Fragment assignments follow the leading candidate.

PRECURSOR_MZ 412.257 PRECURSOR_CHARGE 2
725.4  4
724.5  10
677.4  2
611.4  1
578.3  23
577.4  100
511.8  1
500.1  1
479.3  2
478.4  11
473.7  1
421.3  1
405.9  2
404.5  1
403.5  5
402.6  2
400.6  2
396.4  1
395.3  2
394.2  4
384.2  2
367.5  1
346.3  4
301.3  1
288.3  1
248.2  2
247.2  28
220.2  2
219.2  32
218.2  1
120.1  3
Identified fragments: 218.2 (y2+) | 478.4 (y4+) | 577.4 (y5+) | 724.5 (y6+) | 247.2 (b2+) | 346.3 (b3+) | 677.4 (b6+) | 219.2 (a2+) | 403.5 (precursor-H2O++) | 120.1 (F immonium) | 479.3 (y4+ isotope) | 578.3 (y5+ isotope) | 725.4 (y6+ isotope)
Peptide: VFVFLAK (high)
Modified residues: none | Calculated monoisotopic mass: 822.5004 Da | Matched intensity: 88% | Backbone bonds with an ion: 5 of 6 | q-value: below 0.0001 | Residues the ladder does not order: F4-L5

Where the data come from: Organism(s): Magallana gigas. Conditions of this sample: material: gill mitochondria; extract: phosphoprotein-enriched mitochondrial proteins. The proteins had been digested by trypsin. MS2 resolution: low (0.5 m/z tolerance).